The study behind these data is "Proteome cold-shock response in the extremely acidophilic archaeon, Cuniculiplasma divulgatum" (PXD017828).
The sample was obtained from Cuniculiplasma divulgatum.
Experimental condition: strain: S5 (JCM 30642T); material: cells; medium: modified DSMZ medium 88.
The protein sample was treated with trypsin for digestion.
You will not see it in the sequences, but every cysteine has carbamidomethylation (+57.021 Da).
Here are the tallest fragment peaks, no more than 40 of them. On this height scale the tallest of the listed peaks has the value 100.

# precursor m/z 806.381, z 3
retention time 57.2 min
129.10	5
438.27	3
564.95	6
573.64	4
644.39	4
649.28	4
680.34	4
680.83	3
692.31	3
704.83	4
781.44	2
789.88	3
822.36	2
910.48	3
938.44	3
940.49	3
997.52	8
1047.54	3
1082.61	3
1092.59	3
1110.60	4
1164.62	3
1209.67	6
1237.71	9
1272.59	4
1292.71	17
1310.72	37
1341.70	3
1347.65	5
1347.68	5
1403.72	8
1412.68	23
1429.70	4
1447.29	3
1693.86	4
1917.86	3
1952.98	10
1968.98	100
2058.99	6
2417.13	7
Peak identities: y6+ at 692.31 | b12++ at 704.83 | b14++ +LG at 789.88 | y7-NH3+ at 822.36 | precursor+ at 2417.13
Proposed peptide: KSPEIDQNHLMDLGFTEDEAK (0.60)
Measured neutral mass: 2416.121 Da